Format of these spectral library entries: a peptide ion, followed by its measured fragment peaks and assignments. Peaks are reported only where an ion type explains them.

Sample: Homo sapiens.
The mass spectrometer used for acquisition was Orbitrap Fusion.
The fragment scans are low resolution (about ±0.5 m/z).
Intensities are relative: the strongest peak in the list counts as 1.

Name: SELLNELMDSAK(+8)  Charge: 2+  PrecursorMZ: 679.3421
'137.0': 0.136 (y(1)-H2O)
'155.1': 0.108 (y(1))
'189.1': 0.445 (a(2))
'199.1': 0.186 (b(2)-H2O)
'217.0': 1.000 (b(2))
'226.1': 0.116 (y(2))
'312.2': 0.076 (b(3)-H2O)
'313.2': 0.190 (y(3))
'330.1': 0.401 (b(3))
'428.2': 0.193 (y(4))
'559.3': 0.241 (y(5))
'672.3': 0.233 (y(6))
'673.3': 0.063 (y(6) isotope)
'686.4': 0.099 (b(6))
'801.3': 0.169 (y(7))
'898.4': 0.081 (y(8)-NH3)
'915.4': 0.566 (y(8))
'916.4': 0.258 (y(8) isotope)
'1028.5': 0.328 (y(9))
'1029.5': 0.147 (y(9) isotope)
'1124.5': 0.129 (y(10)-NH3)
'1141.5': 0.165 (y(10))
'1142.5': 0.091 (y(10) isotope)
Match confidence: near certain

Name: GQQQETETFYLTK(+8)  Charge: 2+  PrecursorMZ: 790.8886
'136.1': 0.312 (imm(Y))
'137.1': 0.663 (y(1)-H2O)
'155.1': 0.502 (y(1))
'169.0': 0.649 (b(2)-NH3)
'186.1': 0.994 (b(2))
'238.1': 0.209 (y(2)-H2O)
'256.2': 1.000 (y(2))
'297.1': 0.426 (b(3)-NH3)
'314.1': 0.501 (b(3))
'351.2': 0.192 (y(3)-H2O)
'369.2': 0.725 (y(3))
'370.2': 0.178 (y(3) isotope)
'425.2': 0.315 (b(4)-NH3)
'442.2': 0.215 (b(4))
'532.4': 0.764 (y(4))
'533.4': 0.216 (y(4) isotope)
'554.2': 0.207 (b(5)-NH3)
'679.4': 0.319 (y(5))
'753.4': 0.177 (y(12)-H2O++)
'780.5': 0.642 (y(6))
'781.5': 0.344 (y(6) isotope)
'909.5': 0.364 (y(7))
'910.5': 0.209 (y(7) isotope)
'1010.5': 0.858 (y(8))
'1011.5': 0.587 (y(8) isotope)
'1121.7': 0.229 (y(9)-H2O)
'1139.6': 0.690 (y(9))
'1140.6': 0.480 (y(9) isotope)
'1250.6': 0.245 (y(10)-NH3)
'1251.6': 0.228 (y(10)-NH3 isotope)
'1267.7': 0.349 (y(10))
'1268.6': 0.297 (y(10) isotope)
Match confidence: near certain

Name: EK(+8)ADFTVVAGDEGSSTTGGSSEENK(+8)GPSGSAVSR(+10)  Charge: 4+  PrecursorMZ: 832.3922
'185.1': 0.094 (y(1))
'272.1': 0.107 (y(2))
'755.6': 0.119 (y(15)++)
'770.4': 0.246 (y(8))
'771.4': 0.134 (y(8) isotope)
'781.5': 0.168 (b(7)-H2O)
'784.2': 0.446 (y(16)++)
'799.5': 0.208 (b(7))
'812.6': 0.568 (y(17)++)
'827.4': 1.000 (y(9))
'828.5': 0.255 (y(9) isotope)
'862.8': 0.435 (y(18)++)
'898.5': 0.171 (b(8))
'913.3': 0.244 (y(19)++)
'957.1': 0.373 (y(20)++)
'963.5': 0.104 (y(10))
'969.5': 0.099 (b(9))
'1000.5': 0.210 (y(21)++)
'1028.9': 0.197 (y(22)++)
'1077.6': 0.183 (y(11))
'1093.7': 0.142 (y(23)++)
Match confidence: near certain